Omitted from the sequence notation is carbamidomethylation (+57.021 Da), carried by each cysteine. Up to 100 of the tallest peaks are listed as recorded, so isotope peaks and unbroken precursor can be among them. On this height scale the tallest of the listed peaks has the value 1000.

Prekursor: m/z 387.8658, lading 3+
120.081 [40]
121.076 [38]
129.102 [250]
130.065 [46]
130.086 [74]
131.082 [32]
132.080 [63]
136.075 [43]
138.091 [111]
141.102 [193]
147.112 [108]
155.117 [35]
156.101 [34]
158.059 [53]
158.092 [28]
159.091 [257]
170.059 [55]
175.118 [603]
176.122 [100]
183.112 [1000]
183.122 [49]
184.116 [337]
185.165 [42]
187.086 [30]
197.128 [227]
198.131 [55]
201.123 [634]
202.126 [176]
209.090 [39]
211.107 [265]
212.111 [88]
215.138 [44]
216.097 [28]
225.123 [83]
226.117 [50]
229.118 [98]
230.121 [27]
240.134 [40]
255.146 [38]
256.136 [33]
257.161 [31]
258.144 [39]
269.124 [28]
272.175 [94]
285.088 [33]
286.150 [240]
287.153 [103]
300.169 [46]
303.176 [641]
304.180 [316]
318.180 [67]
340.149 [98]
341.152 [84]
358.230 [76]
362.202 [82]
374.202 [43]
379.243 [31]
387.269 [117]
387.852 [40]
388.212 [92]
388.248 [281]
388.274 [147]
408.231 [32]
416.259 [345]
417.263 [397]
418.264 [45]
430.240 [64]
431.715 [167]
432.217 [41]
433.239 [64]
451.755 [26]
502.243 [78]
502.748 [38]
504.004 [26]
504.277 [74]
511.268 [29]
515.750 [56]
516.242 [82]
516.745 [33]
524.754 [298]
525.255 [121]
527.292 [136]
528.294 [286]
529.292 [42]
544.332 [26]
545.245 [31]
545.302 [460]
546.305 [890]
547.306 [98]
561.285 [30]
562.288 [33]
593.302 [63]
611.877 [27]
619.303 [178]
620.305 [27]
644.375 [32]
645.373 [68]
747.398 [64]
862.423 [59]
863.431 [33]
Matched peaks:
147.112: y1 +K
138.091: y2^2+ +Q
362.202: y3 +S
433.239: y4 +A
504.277: y5 +A
619.303: y6 +D
747.398: y7 +K
374.202: y7^2+
862.423: y8 +D
431.715: y8^2+
524.754: y9^2+ +W
300.169: b2 +LW
129.102: y1-18
130.086: y1-17
257.161: y2-18
258.144: y2-17
515.750: y9-18^2+
516.242: y9-17^2+
272.175: a2
159.091: imm(W)
432.217: y8^2+ M+1
516.745: y9-17^2+ M+1
525.255: y9^2+ M+1
620.305: y6 M+1
863.431: y8 M+1
Top candidate: LWDKDAASQK [99%]
Theoretical neutral mass: 1160.5826 Da; Precursor error: -6.0 ppm; Matched intensity: 19%; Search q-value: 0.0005; From protein: Uncharacterized protein (NVIE_005910, A0A060HGU1); Position in protein: 384-393; Taxon: Nitrososphaera viennensis; Neutral mass: 1160.576 Da; Residues whose order the peaks leave open: none

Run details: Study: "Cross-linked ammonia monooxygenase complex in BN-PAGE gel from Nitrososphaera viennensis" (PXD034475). Derived from Nitrososphaera viennensis EN76. Experimental condition: strain: EN76; material: membrane protein complex (ammonia monooxygenase band); treatment: DSSO cross-linking; medium: freshwater medium with ammonium chloride and pyruvate, continuous culture; extract: DDM membrane extract, BN-PAGE band 7. Digestion was done with trypsin. Spectra were recorded on Q Exactive HF using HCD fragmentation.